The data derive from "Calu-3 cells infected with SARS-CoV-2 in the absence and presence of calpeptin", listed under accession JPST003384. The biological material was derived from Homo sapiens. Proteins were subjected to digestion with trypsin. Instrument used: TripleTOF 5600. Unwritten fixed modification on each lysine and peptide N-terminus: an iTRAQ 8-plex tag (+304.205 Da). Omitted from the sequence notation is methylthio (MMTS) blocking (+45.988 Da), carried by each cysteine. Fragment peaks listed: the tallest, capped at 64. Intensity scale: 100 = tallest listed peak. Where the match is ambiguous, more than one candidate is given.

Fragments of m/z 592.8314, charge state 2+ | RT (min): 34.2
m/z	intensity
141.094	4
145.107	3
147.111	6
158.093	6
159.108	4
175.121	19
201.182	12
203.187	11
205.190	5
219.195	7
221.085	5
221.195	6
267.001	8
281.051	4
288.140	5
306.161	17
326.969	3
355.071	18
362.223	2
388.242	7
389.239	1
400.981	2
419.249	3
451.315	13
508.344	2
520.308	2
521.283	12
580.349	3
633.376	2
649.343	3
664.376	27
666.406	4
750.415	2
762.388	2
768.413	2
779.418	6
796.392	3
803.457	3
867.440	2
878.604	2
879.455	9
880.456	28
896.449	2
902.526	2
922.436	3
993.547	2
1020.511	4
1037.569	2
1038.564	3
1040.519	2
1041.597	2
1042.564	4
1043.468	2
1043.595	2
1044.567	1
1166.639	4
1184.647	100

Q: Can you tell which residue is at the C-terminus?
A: Residue: arginine (R).

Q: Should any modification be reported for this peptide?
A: Nope.

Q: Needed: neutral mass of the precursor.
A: Evaluating 2 × (m/z − 1.00728) gives 1183.648 Da.

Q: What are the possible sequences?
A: TDAGFTLR, probability 95%

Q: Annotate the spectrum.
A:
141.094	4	n/a
145.107	3	n/a
147.111	6	n/a
158.093	6	y1-NH3
159.108	4	n/a
175.121	19	y1
201.182	12	n/a
203.187	11	n/a
205.190	5	n/a
219.195	7	n/a
221.085	5	n/a
221.195	6	n/a
267.001	8	n/a
281.051	4	n/a
288.140	5	n/a
306.161	17	n/a
326.969	3	n/a
355.071	18	n/a
362.223	2	n/a
388.242	7	n/a
389.239	1	n/a
400.981	2	n/a
419.249	3	n/a
451.315	13	n/a
508.344	2	n/a
520.308	2	n/a
521.283	12	b2
580.349	3	n/a
633.376	2	n/a
649.343	3	b4
664.376	27	y6
666.406	4	n/a
750.415	2	n/a
762.388	2	y7-NH3
768.413	2	n/a
779.418	6	y7
796.392	3	n/a
803.457	3	n/a
867.440	2	n/a
878.604	2	n/a
879.455	9	b6-H2O
880.456	28	n/a
896.449	2	n/a
902.526	2	n/a
922.436	3	n/a
993.547	2	n/a
1020.511	4	n/a
1037.569	2	n/a
1038.564	3	n/a
1040.519	2	n/a
1041.597	2	n/a
1042.564	4	n/a
1043.468	2	n/a
1043.595	2	n/a
1044.567	1	n/a
1166.639	4	n/a
1184.647	100	precursor

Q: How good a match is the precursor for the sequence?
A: The expected m/z is 592.8325, making the error -1.8 ppm.

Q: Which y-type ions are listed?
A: y1, y6 and y7.